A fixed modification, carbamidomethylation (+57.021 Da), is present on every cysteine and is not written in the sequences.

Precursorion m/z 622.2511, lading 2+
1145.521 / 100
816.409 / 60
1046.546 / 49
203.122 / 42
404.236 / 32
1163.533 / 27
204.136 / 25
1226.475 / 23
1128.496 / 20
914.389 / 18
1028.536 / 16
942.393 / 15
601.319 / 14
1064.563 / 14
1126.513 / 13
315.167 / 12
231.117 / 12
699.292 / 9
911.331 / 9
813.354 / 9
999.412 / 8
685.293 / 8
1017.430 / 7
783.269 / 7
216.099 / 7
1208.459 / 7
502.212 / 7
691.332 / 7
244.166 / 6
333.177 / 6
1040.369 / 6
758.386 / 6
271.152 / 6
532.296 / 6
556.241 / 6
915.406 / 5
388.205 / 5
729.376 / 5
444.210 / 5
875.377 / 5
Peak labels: 204.136 y2 | 271.152 b2 | 315.167 y3-18 | 333.177 y3 | 444.210 y4-17 | 556.241 b5-98 | 685.293 b6-98 | 691.332 y6 | 783.269 b6 | 813.354 b7-98 | 875.377 y8-98 | 911.331 b7 | 942.393 b8-98 | 999.412 b9-98 | 1040.369 b8
Candidates: {"NRS[+79.9663]DTEQEGK": "probable, 95%"}
Bonds covered: 5 of 9
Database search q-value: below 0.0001
Protein: THO complex subunit 5 (THOC5, Q13769)
Residues: 26-35

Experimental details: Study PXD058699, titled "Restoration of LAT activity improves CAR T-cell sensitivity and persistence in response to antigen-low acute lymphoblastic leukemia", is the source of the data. Source organism: Homo sapiens. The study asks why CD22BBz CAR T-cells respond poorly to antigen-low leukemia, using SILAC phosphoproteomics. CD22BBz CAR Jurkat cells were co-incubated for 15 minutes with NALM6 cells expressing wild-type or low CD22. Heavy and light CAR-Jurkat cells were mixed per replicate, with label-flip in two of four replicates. Digestion was done with trypsin. Source instrument: Q Exactive HF-X. Note that fragments of known charge are reported as if singly charged.